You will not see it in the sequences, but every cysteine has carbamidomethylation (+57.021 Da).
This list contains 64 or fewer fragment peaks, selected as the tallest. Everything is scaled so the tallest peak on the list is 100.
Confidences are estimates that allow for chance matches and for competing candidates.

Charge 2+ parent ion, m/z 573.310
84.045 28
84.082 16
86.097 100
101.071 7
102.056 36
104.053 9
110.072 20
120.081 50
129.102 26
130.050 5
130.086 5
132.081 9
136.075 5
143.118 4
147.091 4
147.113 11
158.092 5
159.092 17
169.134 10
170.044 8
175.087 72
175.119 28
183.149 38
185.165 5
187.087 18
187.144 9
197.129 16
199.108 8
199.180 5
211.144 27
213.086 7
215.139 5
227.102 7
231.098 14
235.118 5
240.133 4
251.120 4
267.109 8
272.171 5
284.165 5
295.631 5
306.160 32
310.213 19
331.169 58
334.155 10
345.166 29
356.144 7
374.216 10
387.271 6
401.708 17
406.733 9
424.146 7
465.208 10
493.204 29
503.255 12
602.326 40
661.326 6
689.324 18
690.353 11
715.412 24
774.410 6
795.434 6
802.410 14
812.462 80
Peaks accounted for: 175.119 is y1 +R | 374.216 is y3 +QA | 503.255 is y4 +E | 602.326 is y5 +V | 715.412 is y6 +L | 812.462 is y7 +P | 406.733 is y7++ | 334.155 is b2 +FW | 158.092 is y1-NH3 | 795.434 is y7-NH3 | 306.160 is a2 | 310.213 is internal-PLV | 84.045 is imm. E-H2O | 86.097 is imm. L/I | 101.071 is imm. Q | 102.056 is imm. E | 120.081 is imm. F | 159.092 is imm. W
Proposed sequence: FWPLVEQAR - 99%
Modified residues: none | Chemical formula: C55H80N14O13 | Monoisotopic mass: 1144.6029 Da | Explained intensity: 45% | Backbone bonds with an ion: 6 of 8 | Protein match: Apolipoprotein E (NOP53, A0ABI7Y5R7) | Protein's organism: Felis catus | Precursor neutral mass: 1144.605 Da

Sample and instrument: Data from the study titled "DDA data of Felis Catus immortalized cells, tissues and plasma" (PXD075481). Source species: Felis catus. The digestion used trypsin. MS2 spectra: HCD, acquired on Q Exactive HF.